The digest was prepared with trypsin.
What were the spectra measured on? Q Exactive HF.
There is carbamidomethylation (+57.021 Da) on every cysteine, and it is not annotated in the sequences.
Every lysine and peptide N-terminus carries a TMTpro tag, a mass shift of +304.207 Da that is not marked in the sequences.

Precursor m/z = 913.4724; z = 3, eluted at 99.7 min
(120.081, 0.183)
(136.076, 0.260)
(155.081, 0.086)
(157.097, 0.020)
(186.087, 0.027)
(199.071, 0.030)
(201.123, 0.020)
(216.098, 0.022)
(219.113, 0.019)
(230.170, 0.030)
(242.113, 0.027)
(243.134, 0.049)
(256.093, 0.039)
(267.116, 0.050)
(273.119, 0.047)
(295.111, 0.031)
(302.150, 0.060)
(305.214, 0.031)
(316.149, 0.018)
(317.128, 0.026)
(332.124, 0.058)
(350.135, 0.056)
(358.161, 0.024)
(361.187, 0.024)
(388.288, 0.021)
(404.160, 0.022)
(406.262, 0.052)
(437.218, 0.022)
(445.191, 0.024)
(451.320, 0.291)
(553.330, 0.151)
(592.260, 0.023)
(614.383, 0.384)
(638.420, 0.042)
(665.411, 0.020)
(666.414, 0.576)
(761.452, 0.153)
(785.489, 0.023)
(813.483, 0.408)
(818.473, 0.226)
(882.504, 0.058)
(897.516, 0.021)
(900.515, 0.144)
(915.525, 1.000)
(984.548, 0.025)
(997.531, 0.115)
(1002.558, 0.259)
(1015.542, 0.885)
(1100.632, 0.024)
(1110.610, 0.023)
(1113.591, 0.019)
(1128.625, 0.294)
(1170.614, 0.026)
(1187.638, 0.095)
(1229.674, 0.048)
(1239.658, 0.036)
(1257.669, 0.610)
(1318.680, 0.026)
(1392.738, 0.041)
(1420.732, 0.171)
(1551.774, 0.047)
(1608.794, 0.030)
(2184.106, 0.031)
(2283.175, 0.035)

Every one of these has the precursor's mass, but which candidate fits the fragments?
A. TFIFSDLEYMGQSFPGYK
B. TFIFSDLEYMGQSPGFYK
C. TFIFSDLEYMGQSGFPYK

B, sequence TFIFSDLEYMGQSPGFYK. How many b and y ions does each candidate match? 17 for A, 19 for B and 17 for C.

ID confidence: 99%
Ion assignments: 120.081 [imm(F)] | 136.076 [imm(Y)] | 155.081 [int PG] | 186.087 [int GQ] | 216.098 [int QS] | 242.113 [int SPG] | 243.134 [int LE] | 267.116 [int YM-28] | 273.119 [int GQS] | 295.111 [int YM] | 302.150 [int PGF] | 305.214 [tag ion] | 316.149 [int SDL] | 317.128 [int MGQ] | 332.124 [int FSD-18] | 350.135 [int FSD] | 358.161 [int DLE] | 404.160 [int MGQS] | 406.262 [b1] | 445.191 [int SDLE] | 451.320 [y1] | 553.330 [b2] | 614.383 [y2] | 638.420 [a3] | 666.414 [b3] | 761.452 [y3] | 785.489 [a4] | 813.483 [b4] | 818.473 [y4] | 882.504 [b5-18] | 900.515 [b5] | 915.525 [y5] | 984.548 [y6-18] | 997.531 [b6-18] | 1002.558 [y6] | 1015.542 [b6] | 1100.632 [a7] | 1110.610 [b7-18] | 1113.591 [y7-17] | 1128.625 [b7] | 1170.614 [y8-17] | 1187.638 [y8] | 1229.674 [a8] | 1239.658 [b8-18] | 1257.669 [b8] | 1318.680 [y9] | 1392.738 [a9] | 1420.732 [b9] | 1551.774 [b10] | 1608.794 [b11]